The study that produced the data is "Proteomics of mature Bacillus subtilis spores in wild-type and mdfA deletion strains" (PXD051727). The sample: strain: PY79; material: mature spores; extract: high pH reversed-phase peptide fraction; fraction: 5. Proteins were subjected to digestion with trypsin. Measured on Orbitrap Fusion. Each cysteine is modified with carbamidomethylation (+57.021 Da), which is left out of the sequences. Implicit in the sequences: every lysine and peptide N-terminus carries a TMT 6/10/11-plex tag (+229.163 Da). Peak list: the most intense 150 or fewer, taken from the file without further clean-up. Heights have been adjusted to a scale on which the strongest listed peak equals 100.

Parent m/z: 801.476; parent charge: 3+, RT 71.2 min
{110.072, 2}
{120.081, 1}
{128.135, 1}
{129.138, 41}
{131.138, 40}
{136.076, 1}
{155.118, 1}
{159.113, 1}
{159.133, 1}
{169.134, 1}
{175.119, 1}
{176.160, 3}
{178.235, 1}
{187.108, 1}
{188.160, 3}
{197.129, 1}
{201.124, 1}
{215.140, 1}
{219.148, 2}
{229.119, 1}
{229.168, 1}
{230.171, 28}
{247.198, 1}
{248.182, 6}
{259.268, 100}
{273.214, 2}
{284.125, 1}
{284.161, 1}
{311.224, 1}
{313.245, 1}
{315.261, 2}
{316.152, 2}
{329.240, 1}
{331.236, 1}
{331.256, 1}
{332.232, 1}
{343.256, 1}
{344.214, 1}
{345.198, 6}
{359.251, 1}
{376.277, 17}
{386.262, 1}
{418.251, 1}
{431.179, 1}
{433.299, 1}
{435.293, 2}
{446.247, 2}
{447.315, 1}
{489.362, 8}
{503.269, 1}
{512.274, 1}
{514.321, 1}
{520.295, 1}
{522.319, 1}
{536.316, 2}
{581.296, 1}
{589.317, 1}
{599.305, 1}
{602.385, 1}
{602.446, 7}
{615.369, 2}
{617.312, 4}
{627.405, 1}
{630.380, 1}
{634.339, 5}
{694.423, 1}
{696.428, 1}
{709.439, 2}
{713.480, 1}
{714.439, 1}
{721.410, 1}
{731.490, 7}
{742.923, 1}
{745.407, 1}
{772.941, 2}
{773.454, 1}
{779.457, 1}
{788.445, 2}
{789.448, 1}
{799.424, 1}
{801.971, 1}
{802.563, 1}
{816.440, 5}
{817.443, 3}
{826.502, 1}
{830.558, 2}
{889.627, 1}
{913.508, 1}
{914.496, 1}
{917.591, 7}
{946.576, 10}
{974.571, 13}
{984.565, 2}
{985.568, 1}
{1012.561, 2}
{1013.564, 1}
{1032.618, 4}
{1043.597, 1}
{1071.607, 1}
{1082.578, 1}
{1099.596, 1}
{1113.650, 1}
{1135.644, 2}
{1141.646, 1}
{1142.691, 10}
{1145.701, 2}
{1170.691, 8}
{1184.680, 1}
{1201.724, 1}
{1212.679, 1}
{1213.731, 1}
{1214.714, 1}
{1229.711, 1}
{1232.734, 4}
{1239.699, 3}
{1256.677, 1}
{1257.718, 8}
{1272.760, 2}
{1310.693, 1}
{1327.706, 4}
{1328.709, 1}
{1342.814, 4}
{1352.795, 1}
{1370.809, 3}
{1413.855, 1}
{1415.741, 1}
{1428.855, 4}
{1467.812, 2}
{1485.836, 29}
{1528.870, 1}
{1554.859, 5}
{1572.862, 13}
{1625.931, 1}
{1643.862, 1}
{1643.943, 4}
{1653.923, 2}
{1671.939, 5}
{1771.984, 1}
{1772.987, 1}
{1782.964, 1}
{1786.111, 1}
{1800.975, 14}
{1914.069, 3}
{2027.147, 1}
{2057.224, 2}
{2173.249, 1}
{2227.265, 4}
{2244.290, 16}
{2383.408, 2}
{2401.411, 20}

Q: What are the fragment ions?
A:
ion	m/z
y(1)	376.277
y(2)	489.362
y(3)	602.446
y(4)	731.490
y(5)	830.558
y(6)	917.591
y(7)	1032.618
y(8)	1145.701
y(9)	1232.734
y(11)	1428.855
y(12)	1786.111
b(1)	345.198
b(2)	446.247
b(3)	503.269
b(4)	617.312
b(5)	974.571
b(6)^2+	536.316
b(7)	1170.691
b(8)	1257.718
b(9)	1370.809
b(10)	1485.836
b(11)	1572.862
b(12)	1671.939
b(13)	1800.975
b(14)	1914.069
b(15)	2027.147
y(1)-NH3	359.251
y(4)-H2O	713.480
y(9)-H2O	1214.714
b(4)-H2O	599.305
b(9)-H2O	1352.795
b(11)-H2O	1554.859
b(12)-H2O	1653.923
b(13)-H2O	1782.964
a(2)	418.251
a(4)	589.317
a(5)	946.576
a(7)	1142.691
a(9)	1342.814
a(12)	1643.943
a(13)	1772.987
internal-VS-CO	159.113
internal-PV-CO	169.134
internal-VS	187.108
internal-PV	197.129
internal-SL	201.124
internal-LD	229.119
internal-PVS	284.161
internal-SLD	316.152
internal-DSVE	431.179
internal-PVSLD	512.274
internal-TGNK	630.380
cleaved tag	230.171
tag reporter	128.135
tag reporter	129.138
tag reporter	131.138

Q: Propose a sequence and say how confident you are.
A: DTGNKPVSLDSVELIK
Confidence: confident, 99%
Lower-ranked matches: none found

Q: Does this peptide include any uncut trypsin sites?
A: The peptide contains none.